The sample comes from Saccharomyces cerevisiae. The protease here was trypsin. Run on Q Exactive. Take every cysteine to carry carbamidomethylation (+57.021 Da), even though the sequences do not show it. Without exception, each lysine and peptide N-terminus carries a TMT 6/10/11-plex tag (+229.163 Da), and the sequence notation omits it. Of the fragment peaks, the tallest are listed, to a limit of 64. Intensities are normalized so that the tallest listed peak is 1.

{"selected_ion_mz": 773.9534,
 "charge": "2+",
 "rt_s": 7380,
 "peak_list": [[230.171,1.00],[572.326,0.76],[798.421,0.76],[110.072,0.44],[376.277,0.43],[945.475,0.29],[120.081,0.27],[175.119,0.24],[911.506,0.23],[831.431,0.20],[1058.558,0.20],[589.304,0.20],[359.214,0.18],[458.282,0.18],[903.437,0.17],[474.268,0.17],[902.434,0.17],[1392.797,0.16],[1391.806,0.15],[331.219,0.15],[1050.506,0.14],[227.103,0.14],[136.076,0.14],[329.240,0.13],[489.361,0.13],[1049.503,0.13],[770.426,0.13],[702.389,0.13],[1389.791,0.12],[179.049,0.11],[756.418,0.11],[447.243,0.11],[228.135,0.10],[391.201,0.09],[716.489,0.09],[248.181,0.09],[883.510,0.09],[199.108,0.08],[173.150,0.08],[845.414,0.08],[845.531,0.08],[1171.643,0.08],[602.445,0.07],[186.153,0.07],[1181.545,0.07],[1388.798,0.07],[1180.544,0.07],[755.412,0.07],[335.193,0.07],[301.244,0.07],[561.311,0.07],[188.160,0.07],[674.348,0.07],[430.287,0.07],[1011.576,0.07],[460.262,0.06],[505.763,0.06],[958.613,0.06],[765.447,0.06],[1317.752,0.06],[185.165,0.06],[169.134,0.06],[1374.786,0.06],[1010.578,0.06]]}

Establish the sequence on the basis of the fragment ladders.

For precursor m/z 773.9534 and charge 2+: neutral mass 1545.892 Da.

y-ion ladder, read starting at the C-terminus, from H2O plus a proton (19.018):
y1 376.277: +357.259 = K(+229.16)
y2 489.361: +113.084 = L/I
y3 602.445: +113.084 = L/I
y4 716.489: +114.044 = N
y5 845.531: +129.042 = E
y6 958.613: +113.082 = L/I
From: last y ion; to: whole peptide (MH+); difference: 588.29 = an unread stretch

Beginning at a proton (1.007), read the b ions from the N-terminus:
b1 359.214: +358.207 = E with the terminal +229.16
b2 460.262: +101.048 = T
b3 589.304: +129.042 = E
b4 702.389: +113.085 = L/I
b5 831.431: +129.042 = E
b6 945.475: +114.044 = N
b7 1058.558: +113.083 = L/I
b8 1171.643: +113.085 = L/I
What remains between the final b ion and the whole peptide (MH+, less water)? 357.25 = K(+229.16)

Matched to ETELENLLK, 1545.902 Da calc. The masses do not tell L from I, so that choice is not read from the ladders.

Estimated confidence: 99%
What each peak is: intact tag 230.171, a1 331.219, b1 359.214, y1 376.277, b2 460.262, y2 489.361, a3 561.311, b3 589.304, y3 602.445, b4 702.389, y4 716.489, precursor-NH3(2+) 765.447, b5 831.431, y5 845.531, b6 945.475, y6 958.613, b7 1058.558, b8 1171.643
Likely also present: VENPEIVQMFGGNAEGLER [z=3] - y1 175.119, b2 458.282, y4 474.268, b3 572.326, y6 674.348, b5 798.421, y8 845.414, y9 902.434, b6 911.506, b7 1010.578, y10 1049.503, y11 1180.544